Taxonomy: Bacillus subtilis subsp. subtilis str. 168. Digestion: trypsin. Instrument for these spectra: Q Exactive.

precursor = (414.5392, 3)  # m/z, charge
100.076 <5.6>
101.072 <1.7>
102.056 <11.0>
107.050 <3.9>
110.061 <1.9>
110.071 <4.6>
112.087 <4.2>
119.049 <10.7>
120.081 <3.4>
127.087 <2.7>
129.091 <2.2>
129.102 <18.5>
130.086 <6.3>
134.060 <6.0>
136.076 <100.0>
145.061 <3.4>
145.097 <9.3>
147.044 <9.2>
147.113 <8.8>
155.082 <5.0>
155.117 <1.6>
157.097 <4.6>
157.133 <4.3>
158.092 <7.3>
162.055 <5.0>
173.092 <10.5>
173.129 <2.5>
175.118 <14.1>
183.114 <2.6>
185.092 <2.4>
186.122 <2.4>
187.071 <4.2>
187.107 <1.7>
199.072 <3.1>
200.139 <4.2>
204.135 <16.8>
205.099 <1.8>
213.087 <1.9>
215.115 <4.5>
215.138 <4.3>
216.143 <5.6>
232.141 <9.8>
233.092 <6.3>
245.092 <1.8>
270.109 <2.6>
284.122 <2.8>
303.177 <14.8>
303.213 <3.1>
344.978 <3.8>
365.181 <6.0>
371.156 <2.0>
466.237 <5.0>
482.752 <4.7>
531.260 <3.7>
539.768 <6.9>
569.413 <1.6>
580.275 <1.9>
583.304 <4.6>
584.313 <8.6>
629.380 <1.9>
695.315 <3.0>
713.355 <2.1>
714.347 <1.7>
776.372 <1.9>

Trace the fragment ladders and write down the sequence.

Precursor at m/z 414.5392 and 3+, hence neutral mass 1240.596 Da.

y series, C-terminal residue first, counted from water plus a proton (19.018):
y1 175.118: +156.100 = R
y2 232.141: +57.023 = G
y3 303.177: +71.036 = A
y4 466.237: +163.060 = Y
y5 580.275: +114.038 = N
y6 695.315: +115.040 = D
End of the y ladder to MH+: 546.29 = a gap of unknown composition

Result: (546.29 Da)DNYAGR, incomplete where a mass is shown.

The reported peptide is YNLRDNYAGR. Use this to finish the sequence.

YNLR accounts for the 546.29 gap (calc. 546.291).
Whole peptide: calculated 1240.595 Da, measured 1240.596.

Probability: 99%
What each peak is: 112.09 imm. R-NH3; 136.08 imm. Y; 158.09 y1-NH3; 175.12 y1; 215.12 y2-NH3; 232.14 y2; 303.18 y3; 466.24 y4; 482.75 y8(2+); 531.26 y9-NH3(2+); 539.77 y9(2+); 580.28 y5; 695.32 y6; 776.37 b6